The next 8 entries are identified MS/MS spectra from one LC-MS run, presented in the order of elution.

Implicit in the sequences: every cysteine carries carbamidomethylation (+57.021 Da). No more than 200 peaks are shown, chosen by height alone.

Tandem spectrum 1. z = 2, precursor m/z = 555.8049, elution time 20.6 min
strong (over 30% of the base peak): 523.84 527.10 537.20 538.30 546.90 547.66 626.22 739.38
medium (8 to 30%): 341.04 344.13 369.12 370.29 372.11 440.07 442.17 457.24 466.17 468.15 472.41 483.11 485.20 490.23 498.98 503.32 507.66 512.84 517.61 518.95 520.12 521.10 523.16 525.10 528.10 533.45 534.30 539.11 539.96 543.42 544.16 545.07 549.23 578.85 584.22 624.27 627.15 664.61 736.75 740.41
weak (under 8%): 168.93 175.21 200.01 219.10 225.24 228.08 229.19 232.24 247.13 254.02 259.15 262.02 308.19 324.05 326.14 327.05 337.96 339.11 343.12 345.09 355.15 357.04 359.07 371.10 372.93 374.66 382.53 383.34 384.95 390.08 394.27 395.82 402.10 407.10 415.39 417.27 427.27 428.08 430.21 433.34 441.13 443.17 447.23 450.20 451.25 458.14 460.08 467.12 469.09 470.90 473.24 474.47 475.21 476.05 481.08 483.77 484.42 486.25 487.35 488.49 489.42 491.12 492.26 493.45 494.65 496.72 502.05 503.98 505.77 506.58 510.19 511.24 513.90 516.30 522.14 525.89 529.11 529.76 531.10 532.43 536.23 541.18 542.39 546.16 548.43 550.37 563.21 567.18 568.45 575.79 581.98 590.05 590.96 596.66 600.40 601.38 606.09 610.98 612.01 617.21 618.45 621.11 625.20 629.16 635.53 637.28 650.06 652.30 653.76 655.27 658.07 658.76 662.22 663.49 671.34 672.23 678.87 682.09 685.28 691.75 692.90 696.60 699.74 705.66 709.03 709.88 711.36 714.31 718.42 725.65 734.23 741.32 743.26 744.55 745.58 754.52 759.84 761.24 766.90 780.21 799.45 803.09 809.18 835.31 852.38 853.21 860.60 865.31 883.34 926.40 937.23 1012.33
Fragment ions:
369.12 → y3
440.07 → y4
527.10 → y5
626.22 → y6
739.38 → y7
372.11 → b4
485.20 → b5
584.22 → b6
671.34 → b7
468.15 → b5-NH3
344.13 → a4
457.24 → a5
546.90 → precursor-H2O^2
547.66 → precursor-NH3^2
372.93 → b4 13C
469.09 → b5-NH3 13C
486.25 → b5 13C
627.15 → y6 13C
672.23 → b7 13C
740.41 → y7 13C
Ranking:
1. GSNIIVSAHGR (very strong, 99%)
Residues the ladder does not order: G1-I4, H9-R11

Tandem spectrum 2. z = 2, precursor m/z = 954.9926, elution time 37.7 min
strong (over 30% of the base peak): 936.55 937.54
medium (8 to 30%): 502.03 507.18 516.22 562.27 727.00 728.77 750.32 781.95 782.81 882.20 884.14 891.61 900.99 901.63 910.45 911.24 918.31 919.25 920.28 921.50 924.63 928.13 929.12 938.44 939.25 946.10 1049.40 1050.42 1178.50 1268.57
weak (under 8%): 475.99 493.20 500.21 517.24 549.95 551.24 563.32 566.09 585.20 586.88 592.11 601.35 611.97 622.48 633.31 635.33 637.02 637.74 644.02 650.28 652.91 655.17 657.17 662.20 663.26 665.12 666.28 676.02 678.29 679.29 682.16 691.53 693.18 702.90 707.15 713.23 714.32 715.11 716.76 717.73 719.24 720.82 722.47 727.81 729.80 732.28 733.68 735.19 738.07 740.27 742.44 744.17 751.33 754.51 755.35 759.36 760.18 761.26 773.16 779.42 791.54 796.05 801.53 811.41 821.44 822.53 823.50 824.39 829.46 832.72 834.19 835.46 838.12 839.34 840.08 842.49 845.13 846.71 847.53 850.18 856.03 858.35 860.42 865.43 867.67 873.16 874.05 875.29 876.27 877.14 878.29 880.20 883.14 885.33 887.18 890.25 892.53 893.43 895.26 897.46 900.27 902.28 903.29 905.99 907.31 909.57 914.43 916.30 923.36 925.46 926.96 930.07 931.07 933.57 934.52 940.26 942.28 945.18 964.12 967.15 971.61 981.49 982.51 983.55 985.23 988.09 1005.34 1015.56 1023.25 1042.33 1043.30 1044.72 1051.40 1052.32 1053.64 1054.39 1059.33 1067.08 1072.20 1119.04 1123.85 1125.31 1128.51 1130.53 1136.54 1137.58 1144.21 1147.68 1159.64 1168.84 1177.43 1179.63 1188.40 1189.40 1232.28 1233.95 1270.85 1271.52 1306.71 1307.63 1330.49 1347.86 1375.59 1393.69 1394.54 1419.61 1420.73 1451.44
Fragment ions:
516.22 → y5
679.29 → y6
750.32 → y7
865.43 → y8
1049.40 → y10
1393.69 → b13
882.20 → b17^2
842.49 → b8-H2O
946.10 → precursor-H2O^2
1394.54 → b13 13C
Ranking:
1. VYGAVLEKPSDAYPNASK (strong, 90%)
Residues the ladder does not order: V1-K8, P9-S10, P14-S17

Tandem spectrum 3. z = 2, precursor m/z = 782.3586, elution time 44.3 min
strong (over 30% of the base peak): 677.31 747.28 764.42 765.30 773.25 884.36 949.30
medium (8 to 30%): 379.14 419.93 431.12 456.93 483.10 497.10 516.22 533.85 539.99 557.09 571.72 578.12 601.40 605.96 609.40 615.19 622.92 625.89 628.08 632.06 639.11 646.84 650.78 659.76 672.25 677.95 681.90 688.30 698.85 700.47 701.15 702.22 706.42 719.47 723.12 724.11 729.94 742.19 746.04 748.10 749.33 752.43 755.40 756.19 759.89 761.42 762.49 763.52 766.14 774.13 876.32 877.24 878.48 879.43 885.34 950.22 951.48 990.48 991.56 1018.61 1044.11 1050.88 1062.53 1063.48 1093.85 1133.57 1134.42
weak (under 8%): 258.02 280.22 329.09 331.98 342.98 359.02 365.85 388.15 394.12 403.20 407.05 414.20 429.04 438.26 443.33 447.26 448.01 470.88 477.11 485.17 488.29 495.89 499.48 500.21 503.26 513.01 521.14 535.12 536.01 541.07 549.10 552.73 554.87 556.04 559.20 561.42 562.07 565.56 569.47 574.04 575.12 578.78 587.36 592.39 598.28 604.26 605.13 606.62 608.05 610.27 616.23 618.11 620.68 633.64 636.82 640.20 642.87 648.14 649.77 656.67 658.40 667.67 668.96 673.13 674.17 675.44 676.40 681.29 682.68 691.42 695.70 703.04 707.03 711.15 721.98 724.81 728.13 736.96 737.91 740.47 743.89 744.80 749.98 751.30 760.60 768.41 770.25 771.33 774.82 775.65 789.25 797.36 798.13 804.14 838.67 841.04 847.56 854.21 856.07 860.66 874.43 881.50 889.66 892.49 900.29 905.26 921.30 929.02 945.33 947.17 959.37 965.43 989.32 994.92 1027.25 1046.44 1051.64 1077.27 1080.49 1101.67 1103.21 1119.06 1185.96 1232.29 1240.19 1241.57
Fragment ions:
521.14 → y4
578.12 → y5
706.42 → y6
949.30 → y8
1062.53 → y9
1133.57 → y10
331.98 → b3
431.12 → b4
615.19 → b6
672.25 → b7
688.30 → y6-H2O
414.20 → b4-NH3
485.17 → b5-NH3
598.28 → b6-NH3
773.25 → precursor-H2O^2
616.23 → b6 13C
673.13 → b7 13C
1063.48 → y9 13C
1134.42 → y10 13C
Ranking:
1. GCNVALGWQGNMEK (strong, 90%)
Residues the ladder does not order: G1-N3, N11-K14

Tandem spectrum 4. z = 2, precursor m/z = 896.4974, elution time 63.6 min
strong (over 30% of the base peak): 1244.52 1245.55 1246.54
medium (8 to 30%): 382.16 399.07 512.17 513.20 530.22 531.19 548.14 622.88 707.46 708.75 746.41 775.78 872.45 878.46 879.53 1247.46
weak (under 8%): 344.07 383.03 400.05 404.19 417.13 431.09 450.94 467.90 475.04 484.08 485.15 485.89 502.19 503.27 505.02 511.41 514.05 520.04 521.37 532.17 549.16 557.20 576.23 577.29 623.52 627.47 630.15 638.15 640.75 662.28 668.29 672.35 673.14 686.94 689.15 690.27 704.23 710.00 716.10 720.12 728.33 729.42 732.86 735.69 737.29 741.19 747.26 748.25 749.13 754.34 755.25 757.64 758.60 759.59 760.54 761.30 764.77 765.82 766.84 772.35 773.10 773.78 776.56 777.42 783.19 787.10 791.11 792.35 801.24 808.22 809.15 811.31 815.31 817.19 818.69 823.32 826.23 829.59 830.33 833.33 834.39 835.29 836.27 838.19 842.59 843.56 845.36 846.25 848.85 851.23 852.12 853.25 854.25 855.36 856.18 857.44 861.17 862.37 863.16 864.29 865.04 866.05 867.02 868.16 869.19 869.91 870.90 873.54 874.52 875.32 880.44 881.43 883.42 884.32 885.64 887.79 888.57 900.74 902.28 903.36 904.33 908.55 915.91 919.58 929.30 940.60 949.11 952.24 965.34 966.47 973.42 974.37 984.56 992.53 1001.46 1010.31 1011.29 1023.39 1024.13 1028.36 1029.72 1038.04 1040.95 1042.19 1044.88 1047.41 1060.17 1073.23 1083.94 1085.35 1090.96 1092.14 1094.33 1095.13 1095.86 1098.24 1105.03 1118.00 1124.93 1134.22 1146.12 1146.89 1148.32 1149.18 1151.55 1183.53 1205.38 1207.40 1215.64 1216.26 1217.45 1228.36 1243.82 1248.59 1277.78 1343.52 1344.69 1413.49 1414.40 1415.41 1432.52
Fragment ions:
404.19 → y4
576.23 → y6
746.41 → y8
845.36 → y9
973.42 → y11
1244.52 → y14
622.88 → y14^2
548.14 → b5
344.07 → b3-H2O
431.09 → b4-H2O
530.22 → b5-H2O
872.45 → b9-H2O
531.19 → b5-H2O 13C
549.16 → b5 13C
577.29 → y6 13C
846.25 → y9 13C
873.54 → b9-H2O 13C
974.37 → y11 13C
1245.55 → y14 13C
Ranking:
1. FTLSVPSSAGVGLTATGVK (very strong, 99%)
Residues the ladder does not order: F1-V5, P6-S8, A9-G10, G12-L13, T14-A15, T16-K19

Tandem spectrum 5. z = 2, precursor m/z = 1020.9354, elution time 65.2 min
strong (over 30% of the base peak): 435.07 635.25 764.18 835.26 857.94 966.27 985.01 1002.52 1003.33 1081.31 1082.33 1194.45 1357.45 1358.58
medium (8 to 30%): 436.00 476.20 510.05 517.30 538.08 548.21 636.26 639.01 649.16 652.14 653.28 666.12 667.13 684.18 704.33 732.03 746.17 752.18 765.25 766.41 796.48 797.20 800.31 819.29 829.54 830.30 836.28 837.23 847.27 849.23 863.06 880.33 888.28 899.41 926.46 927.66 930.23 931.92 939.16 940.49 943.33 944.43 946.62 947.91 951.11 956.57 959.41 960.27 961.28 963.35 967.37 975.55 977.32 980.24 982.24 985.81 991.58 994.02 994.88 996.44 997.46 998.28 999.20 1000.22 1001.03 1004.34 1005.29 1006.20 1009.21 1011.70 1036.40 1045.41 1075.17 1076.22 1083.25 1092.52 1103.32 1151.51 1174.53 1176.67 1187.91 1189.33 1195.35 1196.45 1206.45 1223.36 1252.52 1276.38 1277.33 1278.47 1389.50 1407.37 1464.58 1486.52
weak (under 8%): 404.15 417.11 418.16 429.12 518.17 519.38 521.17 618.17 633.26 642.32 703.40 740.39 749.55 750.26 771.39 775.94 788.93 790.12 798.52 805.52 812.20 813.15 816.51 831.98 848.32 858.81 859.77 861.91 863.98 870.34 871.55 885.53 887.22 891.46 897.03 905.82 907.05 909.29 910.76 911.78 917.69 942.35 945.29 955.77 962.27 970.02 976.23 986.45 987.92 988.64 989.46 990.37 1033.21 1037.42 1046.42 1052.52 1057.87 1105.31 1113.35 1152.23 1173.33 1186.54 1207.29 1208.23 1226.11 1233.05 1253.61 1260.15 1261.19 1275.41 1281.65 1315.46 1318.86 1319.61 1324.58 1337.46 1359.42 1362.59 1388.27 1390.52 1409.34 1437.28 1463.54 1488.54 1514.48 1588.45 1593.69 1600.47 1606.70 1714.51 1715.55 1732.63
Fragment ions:
435.07 → y3
548.21 → y4
635.25 → y5
764.18 → y6
835.26 → y7
966.27 → y8
1081.31 → y9
1194.45 → y10
1357.45 → y11
1486.52 → y12
1600.47 → y13
857.94 → y15^2
684.18 → b6
847.27 → b7
960.27 → b8
417.11 → y3-H2O
618.17 → y5-NH3
538.08 → b5-NH3
666.12 → b6-H2O
667.13 → b6-NH3
942.35 → b8-H2O
1189.33 → b10-NH3
1588.45 → b14-H2O
819.29 → a7
436.00 → y3 13C
636.26 → y5 13C
836.28 → y7 13C
848.32 → b7 13C
967.37 → y8 13C
1082.33 → y9 13C
1195.35 → y10 13C
Ranking:
1. YYGGNEYIDMAESLCQK (very strong, 99%)
Residues the ladder does not order: C15-K17

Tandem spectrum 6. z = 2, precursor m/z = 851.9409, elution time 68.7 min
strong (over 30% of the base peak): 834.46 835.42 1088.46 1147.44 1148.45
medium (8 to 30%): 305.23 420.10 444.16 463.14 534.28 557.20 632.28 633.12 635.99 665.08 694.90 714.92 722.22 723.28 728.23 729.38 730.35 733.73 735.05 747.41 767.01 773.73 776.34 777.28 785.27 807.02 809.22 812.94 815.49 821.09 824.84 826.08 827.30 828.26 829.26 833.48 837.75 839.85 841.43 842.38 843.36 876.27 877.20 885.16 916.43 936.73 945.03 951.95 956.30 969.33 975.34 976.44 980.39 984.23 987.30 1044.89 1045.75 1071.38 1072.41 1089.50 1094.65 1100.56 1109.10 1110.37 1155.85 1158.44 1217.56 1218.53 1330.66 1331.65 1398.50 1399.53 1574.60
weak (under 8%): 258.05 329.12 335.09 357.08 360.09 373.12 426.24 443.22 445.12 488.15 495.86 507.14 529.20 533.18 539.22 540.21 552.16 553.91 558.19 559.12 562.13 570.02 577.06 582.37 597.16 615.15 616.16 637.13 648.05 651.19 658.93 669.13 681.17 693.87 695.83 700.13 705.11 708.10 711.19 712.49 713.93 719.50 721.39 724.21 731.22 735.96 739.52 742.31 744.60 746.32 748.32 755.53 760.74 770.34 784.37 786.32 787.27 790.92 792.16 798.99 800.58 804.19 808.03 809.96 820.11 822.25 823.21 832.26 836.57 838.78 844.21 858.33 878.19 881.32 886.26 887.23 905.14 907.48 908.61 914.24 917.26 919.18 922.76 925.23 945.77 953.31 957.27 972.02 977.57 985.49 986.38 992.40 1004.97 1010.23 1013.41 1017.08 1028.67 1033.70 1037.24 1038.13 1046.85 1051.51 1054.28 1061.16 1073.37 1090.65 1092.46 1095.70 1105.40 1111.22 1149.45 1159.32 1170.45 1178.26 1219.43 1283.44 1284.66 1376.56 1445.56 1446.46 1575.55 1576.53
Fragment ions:
420.10 → y4
533.18 → y5
632.28 → y6
747.41 → y7
876.27 → y8
975.34 → y9
1088.46 → y10
1217.56 → y11
1330.66 → y12
1445.56 → y13
1574.60 → y14
258.05 → b2
373.12 → b3
615.15 → b5
728.23 → b6
827.30 → b7
956.30 → b8
1071.38 → b9
1170.45 → b10
1398.50 → b12
858.33 → y8-H2O
597.16 → b5-H2O
711.19 → b6-NH3
809.22 → b7-H2O
748.32 → y7 13C
877.20 → y8 13C
976.44 → y9 13C
1072.41 → b9 13C
1089.50 → y10 13C
1218.53 → y11 13C
1331.65 → y12 13C
1399.53 → b12 13C
1446.46 → y13 13C
1575.55 → y14 13C
Ranking:
1. KEDLELVEDVLDSAK (very strong, 99%)
Residues the ladder does not order: S13-K15

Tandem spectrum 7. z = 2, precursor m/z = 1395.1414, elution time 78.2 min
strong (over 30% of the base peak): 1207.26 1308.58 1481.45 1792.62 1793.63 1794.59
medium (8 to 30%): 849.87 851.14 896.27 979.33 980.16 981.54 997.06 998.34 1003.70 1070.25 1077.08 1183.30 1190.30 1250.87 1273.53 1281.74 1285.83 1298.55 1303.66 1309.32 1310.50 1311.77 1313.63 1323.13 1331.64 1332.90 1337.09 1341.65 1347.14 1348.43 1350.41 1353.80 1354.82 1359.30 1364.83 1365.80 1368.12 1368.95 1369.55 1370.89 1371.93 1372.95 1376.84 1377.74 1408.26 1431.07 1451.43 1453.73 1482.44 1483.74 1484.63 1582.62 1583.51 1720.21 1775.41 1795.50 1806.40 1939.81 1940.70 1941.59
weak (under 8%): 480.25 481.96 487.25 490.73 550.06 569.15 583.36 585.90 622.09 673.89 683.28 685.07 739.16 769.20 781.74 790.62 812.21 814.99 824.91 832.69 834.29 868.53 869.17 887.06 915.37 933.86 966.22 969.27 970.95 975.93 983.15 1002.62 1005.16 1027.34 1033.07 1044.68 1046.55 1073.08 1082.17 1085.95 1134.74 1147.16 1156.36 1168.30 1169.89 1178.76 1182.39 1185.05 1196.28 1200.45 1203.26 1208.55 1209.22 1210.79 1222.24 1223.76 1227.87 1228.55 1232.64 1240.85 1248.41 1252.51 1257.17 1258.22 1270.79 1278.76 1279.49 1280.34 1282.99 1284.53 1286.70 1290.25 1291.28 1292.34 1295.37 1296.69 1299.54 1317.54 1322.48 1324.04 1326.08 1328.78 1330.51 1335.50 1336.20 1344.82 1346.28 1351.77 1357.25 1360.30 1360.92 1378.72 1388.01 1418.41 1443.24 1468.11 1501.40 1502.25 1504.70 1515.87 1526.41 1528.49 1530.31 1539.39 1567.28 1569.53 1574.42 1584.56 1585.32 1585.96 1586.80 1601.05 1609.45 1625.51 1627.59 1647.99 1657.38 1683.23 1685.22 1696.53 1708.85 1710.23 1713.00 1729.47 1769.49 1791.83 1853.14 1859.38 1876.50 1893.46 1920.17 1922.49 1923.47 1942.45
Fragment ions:
896.27 → y7
983.15 → y8
1070.25 → y9
1183.30 → y10
1481.45 → y13
1582.62 → y14
1792.62 → y16
1939.81 → y17
622.09 → b5
997.06 → b8
1207.26 → b10
1308.58 → b11
966.22 → y8-NH3
979.33 → b8-H2O
980.16 → b8-NH3
1077.08 → b9-NH3
1190.30 → b10-NH3
1291.28 → b11-NH3
969.27 → a8
1482.44 → y13 13C
1793.63 → y16 13C
1940.70 → y17 13C
Ranking:
1. FEGQCEVFPITSPNISSDWDGIYK (strong, 90%)
Residues the ladder does not order: F1-C5, E6-V7, P9-I10, S12-N14, D18-K24

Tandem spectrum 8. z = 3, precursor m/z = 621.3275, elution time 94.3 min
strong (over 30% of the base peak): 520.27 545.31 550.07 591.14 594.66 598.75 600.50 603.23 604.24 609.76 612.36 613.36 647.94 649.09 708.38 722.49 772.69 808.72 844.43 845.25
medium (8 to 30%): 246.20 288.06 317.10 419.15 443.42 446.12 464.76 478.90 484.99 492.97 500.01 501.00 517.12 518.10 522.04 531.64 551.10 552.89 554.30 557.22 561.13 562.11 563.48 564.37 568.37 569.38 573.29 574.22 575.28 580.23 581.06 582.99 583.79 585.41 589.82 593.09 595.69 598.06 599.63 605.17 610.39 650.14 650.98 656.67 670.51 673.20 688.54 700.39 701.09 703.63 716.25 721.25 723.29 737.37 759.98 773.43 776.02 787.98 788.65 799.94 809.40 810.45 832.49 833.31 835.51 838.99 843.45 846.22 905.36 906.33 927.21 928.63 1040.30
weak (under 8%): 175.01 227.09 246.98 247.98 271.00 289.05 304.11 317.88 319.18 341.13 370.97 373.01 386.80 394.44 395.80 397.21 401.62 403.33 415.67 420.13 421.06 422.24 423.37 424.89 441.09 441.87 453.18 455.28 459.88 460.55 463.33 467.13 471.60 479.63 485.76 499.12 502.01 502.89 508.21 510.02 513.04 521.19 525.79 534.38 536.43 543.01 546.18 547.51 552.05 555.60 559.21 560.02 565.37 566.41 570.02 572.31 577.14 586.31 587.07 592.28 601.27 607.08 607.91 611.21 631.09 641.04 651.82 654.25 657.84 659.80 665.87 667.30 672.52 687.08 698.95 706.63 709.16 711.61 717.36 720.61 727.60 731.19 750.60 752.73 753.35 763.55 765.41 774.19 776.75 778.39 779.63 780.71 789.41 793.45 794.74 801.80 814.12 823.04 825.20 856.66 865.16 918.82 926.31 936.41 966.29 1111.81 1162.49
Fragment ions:
175.01 → y1
288.06 → y2
419.15 → y3
550.07 → y4
936.41 → y8
1162.49 → y10
716.25 → y13^2
773.43 → y14^2
808.72 → y15^2
317.10 → b3
926.31 → b9
520.27 → b10^2
656.67 → b13^2
722.49 → b14^2
787.98 → b15^2
844.43 → b16^2
647.94 → b13-H2O^2
420.13 → y3 13C
Ranking:
1. NMANPTALLLSSVMMLR (strong, 90%)
Residues the ladder does not order: N1-M2, P5-A7, S11-V13

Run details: Digestion was done with trypsin. Fragmentation type: CID. Expect fragment mass errors of up to 0.5 m/z.